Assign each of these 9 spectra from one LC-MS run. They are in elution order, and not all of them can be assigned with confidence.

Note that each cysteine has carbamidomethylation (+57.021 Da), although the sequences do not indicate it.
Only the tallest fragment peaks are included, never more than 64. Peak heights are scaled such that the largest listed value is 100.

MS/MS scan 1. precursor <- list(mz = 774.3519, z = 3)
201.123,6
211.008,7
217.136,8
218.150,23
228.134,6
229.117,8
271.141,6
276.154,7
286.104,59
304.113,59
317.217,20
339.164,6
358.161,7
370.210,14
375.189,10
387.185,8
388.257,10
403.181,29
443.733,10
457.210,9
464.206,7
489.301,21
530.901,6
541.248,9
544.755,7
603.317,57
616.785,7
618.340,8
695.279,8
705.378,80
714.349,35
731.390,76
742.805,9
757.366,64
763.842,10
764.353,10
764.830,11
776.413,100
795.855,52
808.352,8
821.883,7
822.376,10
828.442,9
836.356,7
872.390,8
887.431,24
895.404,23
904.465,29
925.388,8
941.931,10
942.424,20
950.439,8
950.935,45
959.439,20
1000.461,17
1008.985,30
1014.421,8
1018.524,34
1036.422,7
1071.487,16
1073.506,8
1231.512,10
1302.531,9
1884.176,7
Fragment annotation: 218.15 [y2], 317.22 [y3], 388.26 [y4], 489.30 [y5], 618.34 [y6], 705.38 [y7], 776.41 [y8], 904.47 [y9], 1018.52 [y10], 821.88 [y17^2+], 895.40 [y18^2+], 959.44 [y19^2+], 1008.99 [y20^2+], 1073.51 [y21^2+], 304.11 [b3], 403.18 [b4], 872.39 [b8], 1000.46 [b10], 1071.49 [b11], 1231.51 [b12], 1302.53 [b13], 808.35 [b16^2+], 201.12 [y2-NH3], 887.43 [y9-NH3], 443.73 [y9-H2O^2+], 616.79 [y12-NH3^2+], 950.44 [y19-H2O^2+], 950.94 [y19-NH3^2+], 286.10 [b3-H2O], 375.19 [a4], 228.13 [internal-VQ], 229.12 [internal-EV]
Putative IDs:
1. SSEVQFGHAGACANQASETAVAK as its M+1 isotope	90%
Residues whose order the peaks leave open: G7-H8, A9-G10, A22-K23

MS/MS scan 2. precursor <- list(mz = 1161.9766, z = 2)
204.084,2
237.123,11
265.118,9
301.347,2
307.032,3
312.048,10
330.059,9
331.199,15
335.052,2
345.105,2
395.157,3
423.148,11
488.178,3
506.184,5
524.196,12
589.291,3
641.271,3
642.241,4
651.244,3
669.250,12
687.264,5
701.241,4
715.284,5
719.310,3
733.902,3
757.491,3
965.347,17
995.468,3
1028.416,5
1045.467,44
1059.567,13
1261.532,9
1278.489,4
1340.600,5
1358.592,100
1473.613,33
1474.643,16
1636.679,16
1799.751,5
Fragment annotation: 331.20 [y3], 589.29 [y5], 1045.47 [y9], 1261.53 [y11], 1358.59 [y12], 1473.61 [y13], 1636.68 [y14], 1799.75 [y15], 265.12 [b2], 524.20 [b5], 687.26 [b6], 965.35 [b8], 1278.49 [b11], 1340.60 [y12-H2O], 506.18 [b5-H2O], 669.25 [b6-H2O], 237.12 [a2], 423.15 [internal-YGSD], 641.27 [internal-PSEPTE]
Putative IDs:
1. TYGSDYYDPSEPTEEEEPSK	90%
Residues whose order the peaks leave open: T1-Y2, G3-D5, S10-E11, P12-E15, P18-K20

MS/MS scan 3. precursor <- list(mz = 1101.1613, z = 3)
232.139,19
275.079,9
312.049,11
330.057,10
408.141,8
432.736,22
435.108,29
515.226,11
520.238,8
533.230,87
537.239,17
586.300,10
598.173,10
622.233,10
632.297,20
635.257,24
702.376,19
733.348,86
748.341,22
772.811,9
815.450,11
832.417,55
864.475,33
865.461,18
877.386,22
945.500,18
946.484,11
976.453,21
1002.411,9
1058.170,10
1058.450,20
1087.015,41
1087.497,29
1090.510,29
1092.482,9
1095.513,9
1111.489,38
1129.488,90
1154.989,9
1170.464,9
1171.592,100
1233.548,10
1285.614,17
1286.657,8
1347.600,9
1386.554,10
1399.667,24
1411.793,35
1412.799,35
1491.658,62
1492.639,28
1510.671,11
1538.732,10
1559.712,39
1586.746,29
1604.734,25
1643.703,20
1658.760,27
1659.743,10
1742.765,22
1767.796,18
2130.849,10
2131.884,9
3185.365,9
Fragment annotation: 232.14 [y2], 533.23 [y5], 632.30 [y6], 733.35 [y7], 832.42 [y8], 945.50 [y9], 1171.59 [y11], 586.30 [y11^2+], 1285.61 [y12], 1399.67 [y13], 1559.71 [y14], 1658.76 [y15], 1087.02 [y20^2+], 537.24 [b6], 1058.45 [b11], 1129.49 [b12], 1386.55 [b14], 772.81 [b16^2+], 1643.70 [b17], 1742.77 [b18], 515.23 [y5-H2O], 1111.49 [b12-H2O], 1170.46 [b23-NH3^2+], 275.08 [internal-CN]
Putative IDs:
1. HTGPGSPSYSSAPCTGVVCNNPEIVTVGEDGR	99%
Residues whose order the peaks leave open: H1-S6, P7-S11, P13-C14, T15-G16, P22-E23, G28-D30, G31-R32

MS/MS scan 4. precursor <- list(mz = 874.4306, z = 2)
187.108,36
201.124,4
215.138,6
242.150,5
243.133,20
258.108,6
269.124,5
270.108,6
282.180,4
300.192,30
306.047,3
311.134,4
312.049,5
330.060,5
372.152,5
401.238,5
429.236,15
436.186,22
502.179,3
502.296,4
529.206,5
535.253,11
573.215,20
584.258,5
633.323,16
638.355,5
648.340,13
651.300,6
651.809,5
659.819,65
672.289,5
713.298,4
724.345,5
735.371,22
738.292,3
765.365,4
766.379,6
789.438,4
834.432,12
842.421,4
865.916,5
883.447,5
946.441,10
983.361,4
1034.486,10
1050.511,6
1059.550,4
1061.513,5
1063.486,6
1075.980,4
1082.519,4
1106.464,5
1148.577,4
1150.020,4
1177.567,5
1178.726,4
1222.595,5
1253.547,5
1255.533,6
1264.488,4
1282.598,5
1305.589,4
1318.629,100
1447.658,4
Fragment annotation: 436.19 [y3], 535.25 [y4], 648.34 [y5], 735.37 [y6], 834.43 [y7], 1050.51 [y9], 1318.63 [y12], 659.82 [y12^2+], 1447.66 [y13], 724.35 [y13^2+], 187.11 [b2], 300.19 [b3], 429.24 [b4], 651.30 [y12-NH3^2+], 282.18 [b3-H2O], 766.38 [b8-H2O], 401.24 [a4], 201.12 [internal-SL], 215.14 [internal-LE-CO], 243.13 [internal-LE], 269.12 [internal-PGN]
Putative IDs:
1. SVLEPGNSEVSLVCEK as its M+1 isotope	90%
Residues whose order the peaks leave open: S1-V2, P5-N7, S8-E9, C14-K16

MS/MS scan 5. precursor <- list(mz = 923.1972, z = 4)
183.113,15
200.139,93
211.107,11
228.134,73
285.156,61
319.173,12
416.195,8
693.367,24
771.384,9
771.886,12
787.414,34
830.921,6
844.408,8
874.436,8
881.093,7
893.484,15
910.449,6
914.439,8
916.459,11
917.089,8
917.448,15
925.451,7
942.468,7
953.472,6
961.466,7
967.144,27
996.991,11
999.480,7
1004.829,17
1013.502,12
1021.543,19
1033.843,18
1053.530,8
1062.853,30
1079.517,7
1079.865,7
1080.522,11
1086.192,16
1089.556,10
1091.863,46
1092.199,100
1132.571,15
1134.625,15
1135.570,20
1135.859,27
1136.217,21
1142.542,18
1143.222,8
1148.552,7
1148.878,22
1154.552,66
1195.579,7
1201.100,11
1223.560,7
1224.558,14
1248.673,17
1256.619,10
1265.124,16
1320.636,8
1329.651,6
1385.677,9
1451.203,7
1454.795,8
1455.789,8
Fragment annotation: 319.17 [y3], 693.37 [y6], 893.48 [y8], 1021.54 [y9], 1134.63 [y10], 1248.67 [y11], 830.92 [y15^2+], 874.44 [y16^2+], 953.47 [y18^2+], 996.99 [y19^2+], 1053.53 [y20^2+], 1132.57 [y22^2+], 1201.10 [y23^2+], 1265.12 [y25^2+], 1329.65 [y26^2+], 1092.20 [y32^3+], 228.13 [b2], 285.16 [b3], 416.20 [b4], 771.89 [y14-NH3^2+], 1256.62 [y25-NH3^2+], 1320.64 [y26-H2O^2+], 211.11 [b2-NH3], 200.14 [a2]
Putative IDs:
1. NLGMSSSLNQQ(deam)GAHSALSSASTSSHNLQSIFNIGSR	45%
2. NLGMSSSLN(deam)QQGAHSALSSASTSSHNLQSIFNIGSR	25%
3. NLGMSSSLNQQGAHSALSSASTSSHNLQSIFNIGSR as its M+1 isotope	15%
4. NLGMSSSLNQ(deam)QGAHSALSSASTSSHNLQSIFNIGSR	10%

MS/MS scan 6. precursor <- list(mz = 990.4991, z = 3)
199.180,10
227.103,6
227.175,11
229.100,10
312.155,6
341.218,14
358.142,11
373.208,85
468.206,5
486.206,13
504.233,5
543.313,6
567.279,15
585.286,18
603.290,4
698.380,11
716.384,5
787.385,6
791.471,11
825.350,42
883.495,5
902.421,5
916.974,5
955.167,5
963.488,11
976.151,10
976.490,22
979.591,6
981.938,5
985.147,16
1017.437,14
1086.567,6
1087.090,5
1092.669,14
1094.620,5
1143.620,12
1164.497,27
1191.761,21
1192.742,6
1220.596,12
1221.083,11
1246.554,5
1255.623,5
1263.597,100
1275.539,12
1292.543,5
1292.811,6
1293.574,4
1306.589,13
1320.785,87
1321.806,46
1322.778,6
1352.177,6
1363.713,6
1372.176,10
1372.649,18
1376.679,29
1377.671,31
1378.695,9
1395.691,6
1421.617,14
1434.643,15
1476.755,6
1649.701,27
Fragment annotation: 373.21 [y3], 543.31 [y5], 787.39 [y7], 902.42 [y8], 1017.44 [y9], 1164.50 [y10], 1292.54 [y11], 1421.62 [y12], 1649.70 [y14], 825.35 [y14^2+], 1220.60 [y21^2+], 1372.18 [y24^2+], 227.18 [b2], 979.59 [b9], 1092.67 [b10], 1191.76 [b11], 1320.79 [b12], 1275.54 [y11-NH3], 199.18 [a2], 227.10 [internal-EP], 229.10 [internal-PM], 358.14 [internal-EPM]
Putative IDs:
1. LLTTTPRPVIVEPMEQFDDEDGLPEK	99%
Residues whose order the peaks leave open: P6-V9, P13-M14, E20-D21, G22-L23, P24-K26

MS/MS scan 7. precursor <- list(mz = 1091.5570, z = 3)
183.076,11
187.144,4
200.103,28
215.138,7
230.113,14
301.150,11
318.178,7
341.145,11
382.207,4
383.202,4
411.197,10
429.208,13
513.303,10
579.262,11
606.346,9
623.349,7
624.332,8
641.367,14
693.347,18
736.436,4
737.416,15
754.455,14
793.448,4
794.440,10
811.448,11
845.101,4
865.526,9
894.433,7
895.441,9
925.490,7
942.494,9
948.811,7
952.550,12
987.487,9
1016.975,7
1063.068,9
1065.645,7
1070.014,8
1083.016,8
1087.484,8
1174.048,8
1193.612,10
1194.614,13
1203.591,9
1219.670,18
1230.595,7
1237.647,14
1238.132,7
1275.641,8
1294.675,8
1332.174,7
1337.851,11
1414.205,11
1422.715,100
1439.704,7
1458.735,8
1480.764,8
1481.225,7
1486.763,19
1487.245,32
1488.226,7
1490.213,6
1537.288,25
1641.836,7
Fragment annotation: 606.35 [y5], 1219.67 [y10], 1641.84 [y14], 1063.07 [y18^2+], 1237.65 [y21^2+], 1422.72 [y24^2+], 1486.76 [y26^2+], 1537.29 [y27^2+], 200.10 [b2], 301.15 [b3], 429.21 [b5], 1414.21 [y24-NH3^2+], 183.08 [b2-NH3], 341.15 [b4-NH3], 411.20 [b5-H2O], 1480.76 [b27-H2O^2+], 1481.23 [b27-NH3^2+], 187.14 [internal-LT-CO], 215.14 [internal-LT], 230.11 [internal-QT]
Putative IDs:
1. AQTGAPCLSFDIVRDHLGDNRTELPLTLY	90%
Residues whose order the peaks leave open: A1-Q2, G4-A5, P6-L8, S9-D11, I12-D15, H16-D19, N20-L24, P25-Y29

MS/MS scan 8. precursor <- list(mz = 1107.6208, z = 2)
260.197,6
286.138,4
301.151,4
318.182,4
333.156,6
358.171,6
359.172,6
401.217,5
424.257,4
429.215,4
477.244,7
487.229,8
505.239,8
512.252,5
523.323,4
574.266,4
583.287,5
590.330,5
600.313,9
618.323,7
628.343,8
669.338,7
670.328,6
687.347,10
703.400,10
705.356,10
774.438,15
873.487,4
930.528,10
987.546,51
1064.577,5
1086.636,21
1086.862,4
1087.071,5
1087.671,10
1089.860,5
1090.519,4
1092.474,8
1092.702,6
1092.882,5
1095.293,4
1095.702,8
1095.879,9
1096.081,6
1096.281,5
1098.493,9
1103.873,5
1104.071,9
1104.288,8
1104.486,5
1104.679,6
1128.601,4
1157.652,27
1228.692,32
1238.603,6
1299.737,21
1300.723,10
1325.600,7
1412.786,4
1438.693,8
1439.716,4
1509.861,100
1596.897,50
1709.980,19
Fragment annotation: 260.20 [y2], 703.40 [y6], 774.44 [y7], 930.53 [y9], 987.55 [y10], 1157.65 [y12], 1228.69 [y13], 1299.74 [y14], 1509.86 [y16], 1596.90 [y17], 1709.98 [y18], 301.15 [b3], 358.17 [b4], 505.24 [b5], 618.32 [b6], 705.36 [b7], 1128.60 [b12], 487.23 [b5-H2O], 600.31 [b6-H2O], 687.35 [b7-H2O], 477.24 [a5], 590.33 [a6], 318.18 [internal-GFL], 333.16 [internal-QGF], 424.26 [internal-PLAAA], 523.32 [internal-PLAAAV]
Putative IDs:
1. TAQGFLSPLAAAVGGVASQEVLK	99%
Residues whose order the peaks leave open: T1-Q3, P8-L9, G15-V16, S18-V21, L22-K23

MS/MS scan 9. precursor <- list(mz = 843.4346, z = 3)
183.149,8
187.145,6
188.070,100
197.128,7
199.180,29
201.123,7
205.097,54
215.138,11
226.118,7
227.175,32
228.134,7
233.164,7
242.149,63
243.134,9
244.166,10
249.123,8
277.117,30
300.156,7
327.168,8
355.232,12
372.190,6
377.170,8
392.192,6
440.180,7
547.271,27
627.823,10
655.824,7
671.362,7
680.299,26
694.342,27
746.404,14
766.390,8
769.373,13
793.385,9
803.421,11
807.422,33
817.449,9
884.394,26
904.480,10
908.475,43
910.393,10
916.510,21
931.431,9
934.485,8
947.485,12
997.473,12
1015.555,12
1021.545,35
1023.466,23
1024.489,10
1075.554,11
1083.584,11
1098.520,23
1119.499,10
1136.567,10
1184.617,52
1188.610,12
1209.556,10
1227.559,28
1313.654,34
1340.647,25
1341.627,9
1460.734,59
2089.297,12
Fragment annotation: 205.10 [y1], 769.37 [y7], 884.39 [y8], 997.47 [y9], 1098.52 [y10], 1227.56 [y11], 1340.65 [y12], 242.15 [b2], 355.23 [b3], 746.40 [b6], 817.45 [b7], 904.48 [b8], 1075.55 [b10], 1188.61 [b11], 1209.56 [y11-H2O], 300.16 [internal-DLA], 372.19 [internal-SGNL]
Putative IDs:
1. LQLYDLASGNLLETIDAHDGALW	99%
Residues whose order the peaks leave open: L1-Q2, Y4-L6, G9-N10, A17-L22

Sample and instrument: Organism: Homo sapiens. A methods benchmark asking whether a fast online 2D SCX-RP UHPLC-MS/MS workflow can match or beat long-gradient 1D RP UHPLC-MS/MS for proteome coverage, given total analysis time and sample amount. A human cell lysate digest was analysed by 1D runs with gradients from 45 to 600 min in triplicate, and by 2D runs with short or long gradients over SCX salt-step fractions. Sample details: material: cell lysate tryptic digest; method: 1D RP UHPLC-MS/MS, 360 min gradient. Frag. method: HCD.